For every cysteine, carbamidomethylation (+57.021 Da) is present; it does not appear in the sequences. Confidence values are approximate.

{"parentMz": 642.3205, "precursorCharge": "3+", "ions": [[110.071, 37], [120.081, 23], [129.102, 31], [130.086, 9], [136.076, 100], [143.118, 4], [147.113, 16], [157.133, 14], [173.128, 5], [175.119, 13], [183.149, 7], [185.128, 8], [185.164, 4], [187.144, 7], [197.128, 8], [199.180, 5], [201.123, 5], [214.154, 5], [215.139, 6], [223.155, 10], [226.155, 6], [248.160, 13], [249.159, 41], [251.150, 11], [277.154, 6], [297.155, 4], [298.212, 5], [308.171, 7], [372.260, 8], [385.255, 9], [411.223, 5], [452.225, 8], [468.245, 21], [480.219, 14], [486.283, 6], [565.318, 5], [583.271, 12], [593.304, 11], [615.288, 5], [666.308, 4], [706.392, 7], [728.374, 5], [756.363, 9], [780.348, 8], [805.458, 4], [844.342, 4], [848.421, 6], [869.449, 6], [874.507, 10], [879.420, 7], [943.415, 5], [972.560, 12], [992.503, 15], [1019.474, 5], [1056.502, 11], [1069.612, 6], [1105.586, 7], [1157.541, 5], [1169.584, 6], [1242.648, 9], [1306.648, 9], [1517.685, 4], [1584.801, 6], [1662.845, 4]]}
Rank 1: IYGDGIHILVNM[+15.9949]N[+0.9840]GYTK
Confidence: 0.98
Other contenders: nothing close
PTMs: oxidation on M12 and deamidation on N13 | Chemical formula: C86H133N21O27S | Theoretical neutral mass: 1923.9400 Da | Backbone bonds with an ion: 11 of 16 | Neutral mass: 1923.940 Da
Fragment ions: {"110.071": "imm H", "129.102": "y1-18", "130.086": "y1-17", "136.076": "imm Y", "147.113": "y1", "223.155": "internal IH-28", "248.160": "y2", "249.159": "a2", "251.150": "internal IH", "277.154": "b2", "308.171": "internal GIH", "411.223": "y3", "468.245": "y4", "583.271": "y5", "666.308": "y6-64", "728.374": "a7", "756.363": "b7", "780.348": "y7-64", "844.342": "y7", "869.449": "b8", "879.420": "y8-64", "943.415": "y8", "992.503": "y9-64", "1056.502": "y9", "1105.586": "y10-64", "1169.584": "y10", "1242.648": "y11-64", "1306.648": "y11", "1584.801": "y15-64"}

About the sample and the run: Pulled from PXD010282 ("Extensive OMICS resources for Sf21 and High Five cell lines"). Species listed for the study: Spodoptera frugiperda and Trichoplusia ni. Experimental condition: strain: Sf21; material: cells; extract: tryptic peptides, high pH reversed-phase prefractionated; method: MaxQuant Andromeda peak list, HCD FTMS. Protease: trypsin. Processing: isotope clusters collapsed and converted to charge 1; other peaks left as measured.